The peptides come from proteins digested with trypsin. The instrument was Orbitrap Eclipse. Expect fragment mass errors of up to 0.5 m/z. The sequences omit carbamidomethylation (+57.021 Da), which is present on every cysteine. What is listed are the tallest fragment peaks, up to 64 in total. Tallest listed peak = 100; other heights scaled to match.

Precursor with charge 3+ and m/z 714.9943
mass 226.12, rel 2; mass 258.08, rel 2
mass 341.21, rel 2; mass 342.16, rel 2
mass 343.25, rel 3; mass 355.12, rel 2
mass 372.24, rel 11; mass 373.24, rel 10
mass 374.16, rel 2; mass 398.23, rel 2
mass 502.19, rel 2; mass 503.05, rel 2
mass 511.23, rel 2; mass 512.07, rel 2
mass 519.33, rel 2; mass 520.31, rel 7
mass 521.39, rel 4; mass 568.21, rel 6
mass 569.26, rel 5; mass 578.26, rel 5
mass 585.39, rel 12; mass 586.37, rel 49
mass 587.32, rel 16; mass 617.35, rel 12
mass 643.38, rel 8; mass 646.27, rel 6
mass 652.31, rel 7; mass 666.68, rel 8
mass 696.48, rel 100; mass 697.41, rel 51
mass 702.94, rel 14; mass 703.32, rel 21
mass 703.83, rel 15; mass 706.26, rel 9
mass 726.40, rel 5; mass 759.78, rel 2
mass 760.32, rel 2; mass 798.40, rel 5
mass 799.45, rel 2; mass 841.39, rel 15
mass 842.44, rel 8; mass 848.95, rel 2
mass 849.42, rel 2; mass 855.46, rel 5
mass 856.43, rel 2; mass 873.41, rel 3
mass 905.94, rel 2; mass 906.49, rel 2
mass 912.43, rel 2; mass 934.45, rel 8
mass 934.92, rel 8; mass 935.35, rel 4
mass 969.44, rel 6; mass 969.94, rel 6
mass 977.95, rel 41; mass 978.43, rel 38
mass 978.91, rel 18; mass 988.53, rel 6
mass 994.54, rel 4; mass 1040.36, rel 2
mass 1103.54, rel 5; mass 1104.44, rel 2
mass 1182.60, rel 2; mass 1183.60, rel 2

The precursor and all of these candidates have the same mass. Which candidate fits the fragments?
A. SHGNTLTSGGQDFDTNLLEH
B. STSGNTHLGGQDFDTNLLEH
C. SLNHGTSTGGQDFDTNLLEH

Answer: B
Per candidate, the matched b and y ions number 15 for A, 20 for B and 17 for C.

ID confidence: 0.99
Explained peaks:
| m/z | ion |
|---|---|
| 977.95 | y18^2+ |
| 841.39 | y7 |
| 934.92 | y17^2+ |
| 842.44 | y7 isotope |
| 988.53 | y8 |
| 1103.54 | y9 |
| 726.40 | y6 |
| 855.46 | b9 |
| 578.26 | b12^2+ |
| 994.54 | b19^2+ |
| 343.25 | b7^2+ |
| 873.41 | b17^2+ |
| 759.78 | b15^2+ |
| 905.94 | y16^2+ |
| 1104.44 | y9 isotope |
| 856.43 | b9 isotope |
| 398.23 | y3 |
| 912.43 | b10 |